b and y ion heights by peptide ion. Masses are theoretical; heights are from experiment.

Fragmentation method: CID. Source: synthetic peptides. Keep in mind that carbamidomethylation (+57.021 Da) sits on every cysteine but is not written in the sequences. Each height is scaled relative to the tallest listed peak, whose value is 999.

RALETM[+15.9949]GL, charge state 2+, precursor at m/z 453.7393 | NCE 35
132.10: 30 [y1], 189.12: 470 [y2]
228.15: 30 [b2], 336.16: 200 [y3]
341.23: 160 [b3], 359.68: 140 [b6(2+)]
388.19: 390 [b7(2+)], 437.21: 420 [y4]
470.27: 430 [b4], 566.25: 90 [y5]
571.32: 220 [b5], 679.33: 40 [y6]
718.36: 999 [b6], 775.38: 400 [b7]

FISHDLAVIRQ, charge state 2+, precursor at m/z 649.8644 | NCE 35
261.16: 50 [b2], 303.18: 10 [y2]
348.19: 30 [b3], 416.26: 230 [y3]
442.24: 10 [b8(2+)], 476.27: 350 [y8(2+)]
485.25: 80 [b4], 498.78: 10 [b9(2+)]
515.33: 230 [y4], 519.79: 999 [y9(2+)]
576.33: 100 [y10(2+)], 586.37: 270 [y5]
600.28: 180 [b5], 699.45: 340 [y6]
713.36: 120 [b6], 784.40: 120 [b7]
814.48: 420 [y7], 883.47: 190 [b8]
951.54: 110 [y8], 1038.57: 320 [y9]

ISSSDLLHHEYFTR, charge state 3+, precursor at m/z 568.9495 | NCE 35
201.12: 50 [b2], 427.22: 20 [b8(2+)]
490.21: 30 [b5], 495.75: 40 [b9(2+)]
551.78: 50 [y8(2+)], 560.28: 40 [b10(2+)]
586.30: 20 [y4], 608.32: 60 [y9(2+)]
665.83: 50 [y10(2+)], 709.35: 100 [y11(2+)]
715.34: 20 [y5], 752.86: 999 [y12(2+)]
796.38: 739 [y13(2+)]

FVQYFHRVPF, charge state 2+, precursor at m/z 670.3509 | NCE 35
247.14: 70 [b2], 263.14: 659 [y2]
362.21: 80 [y3], 375.20: 160 [b3]
401.72: 20 [y6(2+)], 483.25: 20 [y7(2+)]
489.75: 230 [b7(2+)], 518.31: 370 [y4]
538.27: 649 [b4], 539.29: 450 [b8(2+)]
547.28: 250 [y8(2+)], 587.81: 140 [b9(2+)]
596.82: 120 [y9(2+)], 655.37: 400 [y5]
685.33: 40 [b5], 802.44: 280 [y6]
822.39: 180 [b6], 965.50: 260 [y7]
978.49: 170 [b7], 1077.56: 999 [b8]
1093.56: 80 [y8]

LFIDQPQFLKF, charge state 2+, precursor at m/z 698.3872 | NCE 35
261.16: 330 [b2], 294.18: 529 [y2]
374.24: 90 [b3], 407.27: 120 [y3]
454.26: 20 [y7(2+)], 489.27: 180 [b4]
554.33: 240 [y4], 568.31: 280 [y9(2+)]
615.85: 140 [b10(2+)], 617.33: 490 [b5]
641.85: 130 [y10(2+)], 682.39: 30 [y5]
714.38: 10 [b6], 779.45: 779 [y6]
842.44: 190 [b7], 907.50: 220 [y7]
989.51: 250 [b8], 1022.53: 500 [y8]
1102.59: 999 [b9], 1135.61: 539 [y9]
1230.69: 20 [b10], 1282.68: 10 [y10]

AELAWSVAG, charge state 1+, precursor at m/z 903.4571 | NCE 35
314.17: 12 [b3], 385.21: 24 [b4]
519.26: 82 [y5], 571.29: 294 [b5]
590.29: 35 [y6], 658.32: 165 [b6]
703.38: 35 [y7], 757.39: 999 [b7]
828.43: 776 [b8], 832.42: 12 [y8]

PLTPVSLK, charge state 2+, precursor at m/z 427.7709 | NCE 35
147.11: 30 [y1], 211.14: 340 [b2]
260.20: 20 [y2], 272.18: 30 [y5(2+)]
312.19: 220 [b3], 322.70: 10 [y6(2+)]
347.23: 40 [y3], 409.24: 140 [b4]
446.30: 20 [y4], 508.31: 10 [b5]
543.35: 440 [y5], 595.34: 10 [b6]
644.40: 999 [y6], 708.43: 20 [b7]
757.48: 140 [y7]

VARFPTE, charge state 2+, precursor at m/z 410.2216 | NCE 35
148.06: 390 [y1], 171.11: 120 [b2]
237.64: 20 [b4(2+)], 249.11: 60 [y2]
286.17: 150 [b5(2+)], 325.17: 20 [y5(2+)]
327.21: 280 [b3], 336.70: 470 [b6(2+)]
346.16: 230 [y3], 360.69: 20 [y6(2+)]
474.28: 250 [b4], 493.23: 140 [y4]
571.34: 70 [b5], 649.33: 410 [y5]
672.38: 999 [b6], 720.37: 210 [y6]

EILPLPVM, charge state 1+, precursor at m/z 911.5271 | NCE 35
346.18: 150 [y3], 356.22: 30 [b3]
453.27: 40 [b4], 556.32: 420 [y5]
566.35: 100 [b5], 663.41: 30 [b6]
669.40: 30 [y6], 762.48: 999 [b7]

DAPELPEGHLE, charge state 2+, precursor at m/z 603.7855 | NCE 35
413.17: 20 [b4], 510.75: 999 [y9(2+)]
526.25: 130 [b5], 681.32: 270 [y6]
794.40: 40 [y7], 923.45: 10 [y8]
1020.50: 20 [y9]